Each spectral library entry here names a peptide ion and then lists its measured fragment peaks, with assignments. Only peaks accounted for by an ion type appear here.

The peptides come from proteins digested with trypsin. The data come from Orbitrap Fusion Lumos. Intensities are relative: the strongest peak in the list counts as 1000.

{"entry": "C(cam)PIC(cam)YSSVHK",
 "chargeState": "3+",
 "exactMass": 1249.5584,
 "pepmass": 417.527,
 "peaks": [[110.071, 1000, "imm(H)"], [129.102, 102, "y1-18"], [130.086, 55, "y1-17"], [133.043, 148, "a1"], [136.076, 433, "imm(Y)"], [147.113, 65, "y1"], [266.160, 102, "y2-18"], [284.171, 151, "y2"], [371.175, 274, "b3"], [470.272, 84, "y4"], [531.201, 139, "b4"], [557.304, 119, "y5"], [720.370, 56, "y6"]]}
Match confidence: very high, 99%